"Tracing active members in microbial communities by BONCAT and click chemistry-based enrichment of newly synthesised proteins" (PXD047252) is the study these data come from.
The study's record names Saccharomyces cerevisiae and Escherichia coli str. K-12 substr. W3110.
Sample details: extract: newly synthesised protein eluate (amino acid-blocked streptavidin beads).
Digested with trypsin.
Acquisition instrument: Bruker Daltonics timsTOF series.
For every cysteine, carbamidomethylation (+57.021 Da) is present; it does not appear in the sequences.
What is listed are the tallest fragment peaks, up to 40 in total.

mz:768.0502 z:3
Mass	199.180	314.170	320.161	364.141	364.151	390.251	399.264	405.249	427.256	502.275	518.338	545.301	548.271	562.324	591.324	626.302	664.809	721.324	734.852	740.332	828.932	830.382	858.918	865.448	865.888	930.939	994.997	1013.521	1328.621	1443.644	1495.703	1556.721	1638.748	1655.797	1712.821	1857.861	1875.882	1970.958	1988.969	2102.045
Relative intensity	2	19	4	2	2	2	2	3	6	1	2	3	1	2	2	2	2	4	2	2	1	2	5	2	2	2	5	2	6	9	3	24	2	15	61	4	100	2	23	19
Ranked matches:
1. AELLYGVIDNSDFYRNDVAK - 90%
Chemical formula: C103H156N26O34; Calculated monoisotopic mass: 2301.1277 Da; Mass error: +0.5 ppm; Source protein: Phosphoserine aminotransferase (serC, Q8XEA7); Protein's organism: Escherichia coli; Measured neutral mass: 2301.129 Da; Residues whose order the peaks leave open: A1-E2, N10-F13, Y14-K20
Matched peaks: 314.170 is b_3, 320.161 is internal YGV, 427.256 is b_4, 664.809 is y_11²⁺, 865.448 is y_7, 994.997 is y_17²⁺, 1328.621 is y_11, 1443.644 is y_12, 1556.721 is y_13, 1655.797 is y_14, 1712.821 is y_15, 1857.861 is y_16-H2O, 1875.882 is y_16, 1970.958 is y_17-H2O, 1988.969 is y_17, 2102.045 is y_18